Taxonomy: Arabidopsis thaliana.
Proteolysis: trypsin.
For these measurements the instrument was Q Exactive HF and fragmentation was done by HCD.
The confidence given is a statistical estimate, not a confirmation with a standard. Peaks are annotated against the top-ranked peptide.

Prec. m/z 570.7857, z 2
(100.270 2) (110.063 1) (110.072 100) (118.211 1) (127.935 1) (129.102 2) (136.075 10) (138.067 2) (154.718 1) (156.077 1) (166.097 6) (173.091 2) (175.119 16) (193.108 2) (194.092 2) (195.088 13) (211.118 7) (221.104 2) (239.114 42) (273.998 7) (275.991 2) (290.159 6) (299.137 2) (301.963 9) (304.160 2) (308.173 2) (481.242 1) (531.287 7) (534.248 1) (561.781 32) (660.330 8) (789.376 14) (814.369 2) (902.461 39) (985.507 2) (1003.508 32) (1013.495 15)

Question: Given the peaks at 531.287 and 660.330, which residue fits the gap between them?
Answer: The match is glutamate (E): gap 129.043, residue mass 129.043.

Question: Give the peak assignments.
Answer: immonium H at 110.07, y1 at 175.12, a2 at 211.12, b2-H2O at 221.10, b2 at 239.11, y2 at 304.16, b4 at 481.24, y4 at 531.29, precursor-H2O++ at 561.78, y5 at 660.33, y6 at 789.38, y7 at 902.46, y8-H2O at 985.51, y8 at 1003.51

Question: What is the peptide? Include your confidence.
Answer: HTLEEQVER
Confidence: 99%
Alternatives: none